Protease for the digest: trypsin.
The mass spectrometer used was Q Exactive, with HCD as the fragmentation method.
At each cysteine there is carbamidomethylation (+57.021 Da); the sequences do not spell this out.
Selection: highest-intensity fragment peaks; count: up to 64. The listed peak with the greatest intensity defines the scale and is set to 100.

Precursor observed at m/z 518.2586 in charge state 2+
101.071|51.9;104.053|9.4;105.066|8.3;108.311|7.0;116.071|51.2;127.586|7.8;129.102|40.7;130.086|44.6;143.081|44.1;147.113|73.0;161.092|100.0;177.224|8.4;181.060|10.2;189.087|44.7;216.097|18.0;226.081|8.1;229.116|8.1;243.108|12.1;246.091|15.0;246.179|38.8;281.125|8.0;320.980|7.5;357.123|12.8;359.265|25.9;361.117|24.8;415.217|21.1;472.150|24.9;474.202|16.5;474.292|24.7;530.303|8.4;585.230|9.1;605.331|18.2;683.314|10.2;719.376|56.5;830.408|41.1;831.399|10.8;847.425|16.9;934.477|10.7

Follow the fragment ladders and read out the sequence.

The neutral mass is 1034.503 Da for the 2+ precursor at m/z 518.2586.

y series, reading in from the C-terminus, initial value water plus a proton (19.018):
y1 147.113: +128.095 = K
y2 246.179: +99.066 = V
y3 359.265: +113.086 = L/I
y4 474.292: +115.027 = D
y5 605.331: +131.039 = M
y6 719.376: +114.045 = N
y7 847.425: +128.049 = Q
What is left from the last y ion to MH+: 188.08 = a mass that would fit S + T

These singly charged ions give only part of the sequence: <gap 188.08>QNMDLVK. Leu and Ile weigh the same, so both are written L.

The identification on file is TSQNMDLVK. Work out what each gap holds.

188.08: TS, 188.080 by calculation
The whole peptide comes to 1034.507 Da, against 1034.503 measured.

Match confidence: 0.99
Peak identities: 147.113 [y1]; 246.179 [y2]; 359.265 [y3]; 474.292 [y4]; 605.331 [y5]; 719.376 [y6]; 847.425 [y7]; 189.087 [b2]; 129.102 [y1-18]; 130.086 [y1-17]; 830.408 [y7-17]; 415.217 [y7-18^2]; 161.092 [a2]; 216.097 [int. SQ]; 229.116 [int. DL]; 243.108 [int. QN]; 246.091 [int. NM]; 361.117 [int. NMD]; 474.202 [int. NMDL]; 101.071 [immonium Q]; 104.053 [immonium M]